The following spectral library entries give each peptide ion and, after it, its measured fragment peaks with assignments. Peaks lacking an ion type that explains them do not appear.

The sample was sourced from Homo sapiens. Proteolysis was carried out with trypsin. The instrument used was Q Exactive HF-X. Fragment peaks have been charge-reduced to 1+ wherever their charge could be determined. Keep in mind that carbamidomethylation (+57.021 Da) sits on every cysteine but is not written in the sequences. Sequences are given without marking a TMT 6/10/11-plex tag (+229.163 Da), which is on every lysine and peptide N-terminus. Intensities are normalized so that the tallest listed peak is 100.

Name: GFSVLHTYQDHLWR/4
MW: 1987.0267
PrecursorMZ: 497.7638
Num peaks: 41
101.07 4 immonium Q
110.07 100 immonium H
120.08 8 immonium F
136.08 10 immonium Y
158.09 4 y1-17
159.09 4 immonium W
175.12 24 y1
211.12 2 HT-28 internal
223.16 4 LH-28 internal
225.10 2 DH-28 internal
230.17 14 tag ion
239.11 8 HT internal
251.15 10 LH internal
253.09 2 DH internal
287.19 8 b1
344.17 6 y2-17
361.20 20 y2
366.18 2 DHL internal
406.27 7 a2
418.71 2 y6-18^2+
434.26 20 b2
474.28 18 y3
477.28 2 b7-18^2+
493.30 11 a3
503.28 9 b3-18
521.29 50 b3
592.37 20 a4
602.35 4 b4-18
611.34 27 y4
620.36 28 b4
705.45 3 a5
726.37 6 y5
733.45 16 b5
837.40 3 y6-17
854.43 8 y6
971.55 4 b7
1017.49 8 y7
1118.54 7 y8
1237.59 2 y9-18
1255.60 4 y9
1377.70 2 b10
Reliability: 0.99

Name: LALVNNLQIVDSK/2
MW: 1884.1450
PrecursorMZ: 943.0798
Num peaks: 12
101.07 8 immonium Q
230.17 92 tag ion
315.26 7 a1
343.26 13 b1
376.28 51 y1
414.29 17 b2
463.31 100 y2
527.38 14 b3
578.34 5 y3
626.45 6 b4
677.40 4 y4
740.49 4 b5
Reliability: 0.99

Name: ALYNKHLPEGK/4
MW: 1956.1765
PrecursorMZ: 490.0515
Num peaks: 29
110.07 59 immonium H
136.08 9 immonium Y
199.11 8 PE-28 internal
227.10 4 PE internal
230.17 49 tag ion
273.21 3 a1
278.11 1 YN internal
301.21 10 b1
376.28 10 y1
386.30 2 a2
414.29 17 b2
433.30 33 y2
472.31 3 NK internal
544.33 4 y3-18
549.36 1 a3
562.34 27 y3
577.36 12 b3
635.37 1 YNK internal
641.38 2 y4-18
659.39 54 y4
691.40 7 b4
772.48 1 y5
891.53 2 y6-18
1020.66 51 a5
1048.66 100 b5
1157.72 49 a6
1185.72 29 b6
1270.81 4 a7
1298.80 1 b7
Reliability: 0.99